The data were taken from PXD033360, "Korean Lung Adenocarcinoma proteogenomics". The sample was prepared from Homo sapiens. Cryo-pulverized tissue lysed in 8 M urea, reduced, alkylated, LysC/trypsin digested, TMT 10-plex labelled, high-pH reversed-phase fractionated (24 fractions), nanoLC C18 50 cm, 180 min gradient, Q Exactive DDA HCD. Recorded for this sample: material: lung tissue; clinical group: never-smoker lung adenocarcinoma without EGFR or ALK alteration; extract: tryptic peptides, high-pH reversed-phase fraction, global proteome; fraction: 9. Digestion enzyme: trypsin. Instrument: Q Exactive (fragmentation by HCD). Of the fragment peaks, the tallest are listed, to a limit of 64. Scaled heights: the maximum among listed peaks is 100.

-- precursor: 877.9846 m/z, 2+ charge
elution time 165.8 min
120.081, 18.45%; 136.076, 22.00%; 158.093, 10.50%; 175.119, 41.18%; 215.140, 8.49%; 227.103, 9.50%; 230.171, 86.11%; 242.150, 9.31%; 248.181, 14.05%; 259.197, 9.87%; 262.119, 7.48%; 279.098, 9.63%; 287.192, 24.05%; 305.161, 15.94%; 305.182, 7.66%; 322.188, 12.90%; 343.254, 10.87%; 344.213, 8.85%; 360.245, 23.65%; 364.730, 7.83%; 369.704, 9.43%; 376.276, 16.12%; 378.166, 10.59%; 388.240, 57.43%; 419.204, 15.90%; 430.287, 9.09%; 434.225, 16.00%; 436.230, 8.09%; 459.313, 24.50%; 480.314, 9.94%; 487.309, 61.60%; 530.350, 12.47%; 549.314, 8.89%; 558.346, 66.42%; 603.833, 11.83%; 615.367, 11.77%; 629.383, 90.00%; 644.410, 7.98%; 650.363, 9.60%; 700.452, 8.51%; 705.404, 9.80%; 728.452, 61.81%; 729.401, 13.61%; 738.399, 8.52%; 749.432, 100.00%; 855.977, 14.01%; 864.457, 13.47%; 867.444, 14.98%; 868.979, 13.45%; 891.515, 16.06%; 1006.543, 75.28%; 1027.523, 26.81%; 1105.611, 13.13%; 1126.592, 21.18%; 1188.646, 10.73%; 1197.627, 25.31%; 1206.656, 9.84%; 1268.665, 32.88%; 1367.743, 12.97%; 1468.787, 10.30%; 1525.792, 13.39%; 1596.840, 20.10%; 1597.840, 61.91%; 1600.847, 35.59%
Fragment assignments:
175.119 y(1)
322.188 y(2)
436.230 y(3)
549.314 y(4)
650.363 y(5)
749.432 y(6)
864.457 y(7)
1027.523 y(8)
1126.592 y(9)
1197.627 y(10)
1268.665 y(11)
1367.743 y(12)
1468.787 y(13)
287.192 b(1)
388.240 b(2)
487.309 b(3)
558.346 b(4)
629.383 b(5)
728.452 b(6)
891.515 b(7)
1006.543 b(8)
1105.611 b(9)
1206.656 b(10)
158.093 y(1)-NH3
305.161 y(2)-NH3
419.204 y(3)-NH3
1188.646 b(10)-H2O
259.197 a(1)
360.245 a(2)
459.313 a(3)
530.350 a(4)
700.452 a(6)
868.979 p-H2O++
215.140 internal TL
242.150 internal VAA
262.119 internal NF
279.098 internal YD
378.166 internal VYD
120.081 Imm-F
136.076 Imm-Y
230.171 whole tag
Candidate: [+229.1629]-GTVAAVYDVTLNFR
Confidence: 0.99
Other possibilities: none
Modifications: a TMT 6/10/11-plex tag on the N-terminus | Formula: C77[13C]4H128N19[15N]O23 | Precursor error: -1.1 ppm | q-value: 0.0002 | Source protein: 1-acyl-sn-glycerol-3-phosphate acyltransferase gamma (AGPAT3, Q9NRZ7) | Taxon: Homo sapiens